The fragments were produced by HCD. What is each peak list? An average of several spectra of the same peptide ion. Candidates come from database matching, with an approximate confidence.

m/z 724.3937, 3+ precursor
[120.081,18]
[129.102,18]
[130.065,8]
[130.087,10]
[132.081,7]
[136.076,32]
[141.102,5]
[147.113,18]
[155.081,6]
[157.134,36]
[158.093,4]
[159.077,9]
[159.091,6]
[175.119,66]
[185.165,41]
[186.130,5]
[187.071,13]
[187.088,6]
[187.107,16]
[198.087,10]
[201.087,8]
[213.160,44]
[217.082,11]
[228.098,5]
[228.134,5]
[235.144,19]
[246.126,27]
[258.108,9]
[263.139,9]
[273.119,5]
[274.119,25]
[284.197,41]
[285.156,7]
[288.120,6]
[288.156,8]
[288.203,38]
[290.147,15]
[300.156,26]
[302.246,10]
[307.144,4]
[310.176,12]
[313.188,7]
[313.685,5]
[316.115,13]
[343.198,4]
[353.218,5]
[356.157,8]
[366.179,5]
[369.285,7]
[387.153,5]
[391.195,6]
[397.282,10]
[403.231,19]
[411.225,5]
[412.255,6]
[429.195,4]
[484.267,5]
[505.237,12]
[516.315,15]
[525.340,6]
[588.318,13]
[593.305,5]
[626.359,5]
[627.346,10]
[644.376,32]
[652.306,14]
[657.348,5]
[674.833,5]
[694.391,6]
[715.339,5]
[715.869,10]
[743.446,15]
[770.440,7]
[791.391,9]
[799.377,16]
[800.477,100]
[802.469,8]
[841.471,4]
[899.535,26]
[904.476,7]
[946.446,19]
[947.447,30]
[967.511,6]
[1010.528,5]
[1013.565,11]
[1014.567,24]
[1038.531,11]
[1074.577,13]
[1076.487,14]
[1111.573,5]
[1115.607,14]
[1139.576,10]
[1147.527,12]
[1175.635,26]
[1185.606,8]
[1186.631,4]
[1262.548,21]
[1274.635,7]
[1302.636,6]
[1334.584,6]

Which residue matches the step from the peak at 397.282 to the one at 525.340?
Gap 128.058: glutamine (Q), residue mass 128.059.

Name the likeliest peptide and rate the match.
{"VLALQSSAAGSATN(deam)VGVQILDR": "99%"}

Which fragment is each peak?
175.119 y_1, 290.147 y_2, 403.231 y_3, 516.315 y_4, 644.376 y_5, 743.446 y_6, 899.535 y_8, 1014.567 y_9, 1115.607 y_10, 213.160 b_2, 284.197 b_3, 397.282 b_4, 525.340 b_5, 770.440 b_8, 841.471 b_9, 158.093 y_1-NH3, 273.119 y_2-NH3, 626.359 y_5-H2O, 627.346 y_5-NH3, 313.685 y_5-H2O++, 185.165 a_2, 369.285 a_4, 285.156 int GVQ, 288.120 int ATN(deam), 313.188 int ALQ

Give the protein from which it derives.
Type-1 fimbrial protein, A chain (fimA, P04128), residues 108 to 129.

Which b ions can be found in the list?
b2, b3, b4, b5, b8 and b9.